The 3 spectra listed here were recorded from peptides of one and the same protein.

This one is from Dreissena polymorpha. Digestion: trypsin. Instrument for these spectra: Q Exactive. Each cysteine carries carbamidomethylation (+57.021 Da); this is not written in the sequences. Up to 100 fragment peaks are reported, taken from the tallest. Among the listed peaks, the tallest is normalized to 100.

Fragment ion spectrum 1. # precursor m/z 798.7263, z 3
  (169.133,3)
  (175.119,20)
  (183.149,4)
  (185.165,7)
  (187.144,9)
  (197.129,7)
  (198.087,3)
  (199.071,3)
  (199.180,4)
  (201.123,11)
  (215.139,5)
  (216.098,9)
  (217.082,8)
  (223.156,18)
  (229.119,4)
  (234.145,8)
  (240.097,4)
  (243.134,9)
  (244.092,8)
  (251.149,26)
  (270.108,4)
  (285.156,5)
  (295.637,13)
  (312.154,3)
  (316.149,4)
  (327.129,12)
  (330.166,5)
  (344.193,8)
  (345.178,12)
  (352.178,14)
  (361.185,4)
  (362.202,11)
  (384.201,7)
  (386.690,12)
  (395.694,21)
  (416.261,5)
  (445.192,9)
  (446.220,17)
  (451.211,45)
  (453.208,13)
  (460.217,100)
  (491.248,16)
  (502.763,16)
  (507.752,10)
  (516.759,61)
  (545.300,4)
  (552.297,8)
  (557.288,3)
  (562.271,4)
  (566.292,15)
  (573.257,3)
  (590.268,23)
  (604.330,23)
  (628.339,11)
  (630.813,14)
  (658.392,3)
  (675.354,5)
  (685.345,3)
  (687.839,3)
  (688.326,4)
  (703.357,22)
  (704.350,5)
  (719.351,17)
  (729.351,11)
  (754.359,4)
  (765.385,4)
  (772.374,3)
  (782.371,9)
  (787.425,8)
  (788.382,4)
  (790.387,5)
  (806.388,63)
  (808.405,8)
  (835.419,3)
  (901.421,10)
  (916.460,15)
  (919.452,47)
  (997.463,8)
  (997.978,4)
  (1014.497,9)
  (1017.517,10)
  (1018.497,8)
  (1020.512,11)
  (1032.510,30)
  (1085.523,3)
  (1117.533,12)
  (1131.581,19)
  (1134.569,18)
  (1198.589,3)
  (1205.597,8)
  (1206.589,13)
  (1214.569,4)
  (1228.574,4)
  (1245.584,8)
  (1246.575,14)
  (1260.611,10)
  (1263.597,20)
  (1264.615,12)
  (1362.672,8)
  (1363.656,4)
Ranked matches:
#1 HLSDHLSELVENTISDLEQSK (0.90)
Fragment annotation: y2 at 234.145, y3 at 362.202, y4 at 491.248, y5 at 604.330, y6 at 719.351, y7 at 806.388, y9 at 1020.512, y10 at 1134.569, y11 at 1263.597, y12 at 1362.672, b2 at 251.149, b4 at 453.208, b5 at 590.268, b5^2+ at 295.637, b6 at 703.357, b6^2+ at 352.178, b7 at 790.387, b7^2+ at 395.694, b8^2+ at 460.217, b9 at 1032.510, b9^2+ at 516.759, b10 at 1131.581, b10^2+ at 566.292, b11 at 1260.611, b11^2+ at 630.813, b12^2+ at 687.839, y3-18 at 344.193, y3-17 at 345.178, y7-18 at 788.382, y10-17 at 1117.533, y11-18 at 1245.584, y11-17 at 1246.575, b6-18 at 685.345, b7-18 at 772.374, b7-18^2+ at 386.690, b8-18 at 901.421, b8-18^2+ at 451.211, b9-18 at 1014.497, b9-18^2+ at 507.752, b10-18^2+ at 557.288, b13-18^2+ at 729.351, a2 at 223.156, a5 at 562.271, a6 at 675.354, internal-TI-28 at 187.144, internal-TI-18 at 197.129, internal-NT-18 at 198.087, internal-SE-18 at 199.071, internal-LS at 201.123, internal-TI at 215.139, internal-NT at 216.098, internal-SE at 217.082, internal-VE at 229.119, internal-EL at 243.134, internal-EN at 244.092, internal-LSE-18 at 312.154, internal-LSD at 316.149, internal-LSE at 330.166, internal-SDLE at 445.192

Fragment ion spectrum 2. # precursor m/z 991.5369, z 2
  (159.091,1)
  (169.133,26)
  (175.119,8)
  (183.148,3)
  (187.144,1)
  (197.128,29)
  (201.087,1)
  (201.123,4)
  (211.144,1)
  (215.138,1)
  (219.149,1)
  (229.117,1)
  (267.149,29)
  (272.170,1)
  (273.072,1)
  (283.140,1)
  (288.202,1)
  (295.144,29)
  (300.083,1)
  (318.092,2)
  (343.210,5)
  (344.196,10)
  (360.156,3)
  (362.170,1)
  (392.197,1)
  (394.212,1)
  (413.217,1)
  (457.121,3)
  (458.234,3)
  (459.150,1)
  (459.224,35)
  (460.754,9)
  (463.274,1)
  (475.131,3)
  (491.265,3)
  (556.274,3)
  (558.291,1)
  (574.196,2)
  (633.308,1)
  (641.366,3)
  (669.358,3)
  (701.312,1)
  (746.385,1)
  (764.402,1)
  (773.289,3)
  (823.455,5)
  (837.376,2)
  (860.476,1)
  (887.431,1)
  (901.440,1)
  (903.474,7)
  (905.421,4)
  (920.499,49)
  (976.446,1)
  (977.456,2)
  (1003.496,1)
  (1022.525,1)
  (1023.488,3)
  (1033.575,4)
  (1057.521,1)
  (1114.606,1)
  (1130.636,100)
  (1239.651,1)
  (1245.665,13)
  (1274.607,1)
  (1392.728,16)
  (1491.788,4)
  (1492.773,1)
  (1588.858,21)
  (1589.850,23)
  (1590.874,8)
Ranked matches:
#1 FFVPVFDPLPPQYFIR (0.99)
Fragment annotation: y1 at 175.119, y2 at 288.202, y6 at 823.455, y7 at 920.499, y8 at 1033.575, y9 at 1130.636, y10 at 1245.665, y11 at 1392.728, y12 at 1491.788, y13 at 1588.858, b2 at 295.144, b3 at 394.212, b4 at 491.265, y7-17 at 903.474, a2 at 267.149, internal-VP-28 at 169.133, internal-PL-28 at 183.148, internal-VP at 197.128, internal-PL at 211.144, internal-FVP at 344.196, internal-FDP at 360.156, internal-VFD at 362.170, internal-PVFD at 459.224, internal-PVFDP at 556.274, internal-PPQYF at 633.308, internal-PVFDPL at 669.358, internal-PPQYFI at 746.385, y13 isotope at 1589.850

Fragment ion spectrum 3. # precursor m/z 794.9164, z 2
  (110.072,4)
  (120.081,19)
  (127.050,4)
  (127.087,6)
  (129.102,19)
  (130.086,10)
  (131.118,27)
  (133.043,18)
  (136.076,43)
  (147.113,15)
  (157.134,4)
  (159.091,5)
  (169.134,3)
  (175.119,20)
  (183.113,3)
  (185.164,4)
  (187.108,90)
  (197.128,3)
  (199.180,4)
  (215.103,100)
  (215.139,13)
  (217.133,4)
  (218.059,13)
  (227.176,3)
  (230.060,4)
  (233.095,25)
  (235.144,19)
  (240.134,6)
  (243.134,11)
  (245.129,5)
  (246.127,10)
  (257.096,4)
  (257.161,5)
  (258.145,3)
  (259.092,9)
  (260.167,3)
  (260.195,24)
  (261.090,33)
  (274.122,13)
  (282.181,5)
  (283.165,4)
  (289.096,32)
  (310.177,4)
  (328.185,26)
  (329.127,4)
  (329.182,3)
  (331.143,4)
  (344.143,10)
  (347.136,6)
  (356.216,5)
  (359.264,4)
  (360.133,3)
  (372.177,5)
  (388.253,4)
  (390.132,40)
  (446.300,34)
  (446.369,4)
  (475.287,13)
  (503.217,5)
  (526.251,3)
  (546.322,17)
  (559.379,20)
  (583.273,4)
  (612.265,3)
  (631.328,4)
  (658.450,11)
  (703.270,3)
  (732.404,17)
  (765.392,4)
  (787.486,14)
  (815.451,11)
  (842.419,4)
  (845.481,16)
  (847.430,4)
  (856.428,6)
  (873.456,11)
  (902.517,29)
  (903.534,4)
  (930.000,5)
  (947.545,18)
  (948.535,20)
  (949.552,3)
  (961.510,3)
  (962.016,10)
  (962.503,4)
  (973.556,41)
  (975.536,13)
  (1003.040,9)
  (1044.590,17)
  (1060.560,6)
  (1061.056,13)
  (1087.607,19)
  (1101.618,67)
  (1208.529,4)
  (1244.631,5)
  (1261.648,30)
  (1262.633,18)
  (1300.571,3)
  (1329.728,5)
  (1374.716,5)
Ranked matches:
#1 DVLCGAADEVLSVLK (0.99)
Fragment annotation: y1 at 147.113, y2 at 260.195, y3 at 359.264, y4 at 446.300, y5 at 559.379, y6 at 658.450, y7 at 787.486, y8 at 902.517, y9 at 973.556, y10 at 1044.590, y11 at 1101.618, y12 at 1261.648, y12^2+ at 631.328, y13 at 1374.716, b2 at 215.103, b3 at 328.185, y1-18 at 129.102, y1-17 at 130.086, y12-17 at 1244.631, b3-18 at 310.177, a2 at 187.108, internal-CG at 218.059, internal-LC-28 at 246.127, internal-LC at 274.122, internal-CGA at 289.096, internal-LCG at 331.143, internal-DEV at 344.143, internal-CGAA at 360.133, immonium C(cam) at 133.043
Likely interfering peptide: MEEILELWASLQK, 2+, precursor 795.42. Ions: b2 at 261.090, y3 at 388.253, b3 at 390.132, y4 at 475.287, b4 at 503.217, y5 at 546.322, y6 at 732.404, y7 at 845.481, y9 at 1087.607

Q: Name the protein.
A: U5 small nuclear ribonucleoprotein 200 kDa helicase (DPMN_166285, A0A9D4EYC9).